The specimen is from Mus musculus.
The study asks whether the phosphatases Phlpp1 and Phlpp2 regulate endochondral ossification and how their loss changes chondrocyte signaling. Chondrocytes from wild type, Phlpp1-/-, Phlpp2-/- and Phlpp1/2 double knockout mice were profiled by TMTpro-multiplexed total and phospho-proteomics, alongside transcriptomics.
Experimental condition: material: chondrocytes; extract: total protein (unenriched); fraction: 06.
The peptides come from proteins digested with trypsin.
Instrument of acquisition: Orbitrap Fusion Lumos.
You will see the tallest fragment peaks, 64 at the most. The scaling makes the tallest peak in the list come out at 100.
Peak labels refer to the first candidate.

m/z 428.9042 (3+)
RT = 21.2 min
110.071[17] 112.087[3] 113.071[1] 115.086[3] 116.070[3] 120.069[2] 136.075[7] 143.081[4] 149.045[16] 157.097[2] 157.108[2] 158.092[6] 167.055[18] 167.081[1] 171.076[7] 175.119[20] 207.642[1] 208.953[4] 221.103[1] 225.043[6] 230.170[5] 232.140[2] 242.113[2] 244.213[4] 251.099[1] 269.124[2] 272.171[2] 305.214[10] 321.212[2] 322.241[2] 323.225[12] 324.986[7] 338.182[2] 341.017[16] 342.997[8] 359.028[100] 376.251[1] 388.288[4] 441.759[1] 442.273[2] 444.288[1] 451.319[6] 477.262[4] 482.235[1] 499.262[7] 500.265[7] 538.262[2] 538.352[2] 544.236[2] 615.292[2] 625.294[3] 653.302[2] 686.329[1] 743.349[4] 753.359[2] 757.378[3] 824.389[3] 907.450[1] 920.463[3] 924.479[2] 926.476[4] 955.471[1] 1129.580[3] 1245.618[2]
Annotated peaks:
175.12  y1 +R
538.26  y4 +YAE
625.29  y5 +S
753.36  y6 +Q
824.39  y7 +A
157.11  y1-H2O
158.09  y1-NH3
112.09  imm R-NH3
136.08  imm Y
305.21  intact tag
Possible identities:
1. (+304.21)-RAQSYAER	0.90
Elemental formula: C48[13C]7H90N16[15N]2O17
Calculated mass: 1283.6907 Da
Precursor error: +0.1 ppm
Intensity explained: 15%
Backbone bonds with an ion: 5 of 7
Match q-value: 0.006
From protein: Phosphoribosyl pyrophosphate synthase-associated protein 1 (Prpsap1, Q9D0M1)
Location: 183-190
Protein's organism: Mus musculus
Neutral mass: 1283.691 Da